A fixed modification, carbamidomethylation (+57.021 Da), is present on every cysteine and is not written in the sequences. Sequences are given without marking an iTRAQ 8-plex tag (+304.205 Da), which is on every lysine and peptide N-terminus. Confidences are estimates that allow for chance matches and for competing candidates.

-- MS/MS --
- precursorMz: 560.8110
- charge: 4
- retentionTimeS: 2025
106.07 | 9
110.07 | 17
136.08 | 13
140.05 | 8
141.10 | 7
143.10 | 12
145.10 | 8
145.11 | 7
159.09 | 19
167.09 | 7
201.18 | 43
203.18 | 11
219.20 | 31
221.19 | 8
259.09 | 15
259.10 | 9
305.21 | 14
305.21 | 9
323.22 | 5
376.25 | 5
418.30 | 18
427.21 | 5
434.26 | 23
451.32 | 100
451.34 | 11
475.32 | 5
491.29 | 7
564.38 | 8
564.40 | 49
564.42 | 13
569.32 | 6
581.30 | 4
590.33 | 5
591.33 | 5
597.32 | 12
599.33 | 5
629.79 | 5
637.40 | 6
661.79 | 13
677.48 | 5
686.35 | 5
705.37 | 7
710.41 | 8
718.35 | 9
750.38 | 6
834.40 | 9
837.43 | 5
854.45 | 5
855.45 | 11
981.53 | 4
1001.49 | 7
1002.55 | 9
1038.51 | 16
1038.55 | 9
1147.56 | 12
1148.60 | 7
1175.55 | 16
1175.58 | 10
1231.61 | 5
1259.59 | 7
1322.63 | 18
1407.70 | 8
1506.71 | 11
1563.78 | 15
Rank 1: LGDDEFGHM[Oxidation]LAGILK - near certain, 99%
Modifications: oxidation on M9
Calculated monoisotopic mass: 2239.2132 Da
Precursor error: +0.7 ppm
Observed mass: 2239.215 Da
Order not fixed by the main ion series: F6-G7
Fragment matches: y1 at 451.32 | y2 at 564.40 | b1 at 418.30 | imm. H at 110.07 | b8 at 1175.55 | b7 at 1038.51 | b9++ at 661.79 | b11 at 1506.71 | b10++ at 718.35 | tag ion at 305.21 | b5 at 834.40 | b4 at 705.37 | b2 at 475.32 | y3 at 677.48

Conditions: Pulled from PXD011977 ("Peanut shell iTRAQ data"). Species sampled: Arachis hypogaea. For digestion, trypsin was used. Mass spectrometer used: TripleTOF 5600.